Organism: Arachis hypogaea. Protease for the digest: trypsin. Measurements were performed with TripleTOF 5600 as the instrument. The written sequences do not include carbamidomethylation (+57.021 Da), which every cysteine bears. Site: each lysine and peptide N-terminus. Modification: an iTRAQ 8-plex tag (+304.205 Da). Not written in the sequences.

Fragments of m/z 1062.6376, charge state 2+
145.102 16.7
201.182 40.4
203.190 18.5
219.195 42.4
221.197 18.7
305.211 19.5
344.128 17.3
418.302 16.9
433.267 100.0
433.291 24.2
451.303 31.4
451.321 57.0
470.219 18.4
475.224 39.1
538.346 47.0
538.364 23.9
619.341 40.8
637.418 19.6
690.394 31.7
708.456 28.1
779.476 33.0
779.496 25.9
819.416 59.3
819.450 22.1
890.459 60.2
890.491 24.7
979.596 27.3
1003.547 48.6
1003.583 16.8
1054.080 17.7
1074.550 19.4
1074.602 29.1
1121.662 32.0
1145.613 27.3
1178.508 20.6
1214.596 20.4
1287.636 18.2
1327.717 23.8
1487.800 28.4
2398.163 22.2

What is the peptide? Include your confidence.
QWAEALAASIAAVSK (confidence 0.99)

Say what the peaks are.
m/z 433.267: b1+
m/z 890.459: b5+
m/z 819.416: b4+
m/z 451.321: y1+
m/z 1003.547: b6+
m/z 538.346: y2+
m/z 619.341: b2+
m/z 1121.662: y9+
m/z 690.394: b3+
m/z 1074.602: b7+
m/z 1487.800: b12+
m/z 708.456: y4+
m/z 979.596: y7+
m/z 1145.613: b8+
m/z 779.496: y5+
m/z 1327.717: b10-H2O+
m/z 637.418: y3+
m/z 305.211: cleaved tag
m/z 1054.080: parent-NH3++